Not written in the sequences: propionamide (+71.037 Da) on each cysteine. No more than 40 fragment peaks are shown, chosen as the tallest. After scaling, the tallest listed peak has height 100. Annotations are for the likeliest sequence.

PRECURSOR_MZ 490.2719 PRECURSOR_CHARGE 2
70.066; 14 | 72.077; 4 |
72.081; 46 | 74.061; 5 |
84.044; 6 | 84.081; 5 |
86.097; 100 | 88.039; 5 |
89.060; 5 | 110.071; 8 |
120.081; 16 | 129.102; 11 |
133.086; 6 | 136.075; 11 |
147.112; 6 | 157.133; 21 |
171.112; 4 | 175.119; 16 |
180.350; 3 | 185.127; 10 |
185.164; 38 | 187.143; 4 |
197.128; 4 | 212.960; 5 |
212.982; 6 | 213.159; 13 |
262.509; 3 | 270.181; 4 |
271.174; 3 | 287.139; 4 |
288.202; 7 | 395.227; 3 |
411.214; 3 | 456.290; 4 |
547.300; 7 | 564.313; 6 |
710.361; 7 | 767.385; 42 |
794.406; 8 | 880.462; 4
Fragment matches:
- y1, 175.119
- y2, 288.202
- y4, 547.300
- y5, 710.361
- y6, 767.385
- y7, 880.462
- b2, 213.159
- b3, 270.181
- y2-NH3, 271.174
- a2, 185.164
- int. LG, 171.112
- immonium V, 72.081
- immonium Q-NH3, 84.044
- immonium L/I, 86.097
- immonium Y, 136.075
Proposed sequence: VLGYMQLR
Assignment confidence: 99%
PTMs: none
Bond coverage: 6 of 7
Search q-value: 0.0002
Neutral mass: 978.529 Da
Order not shown by the fragments: M5-Q6

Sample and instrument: Organism: Bos taurus. Sample conditions: strain: German Holstein; material: kidney cortex and medulla; medium: total mixed ration, 15% crude protein. Protease for the digest: trypsin. The peptides were measured on Q Exactive HF.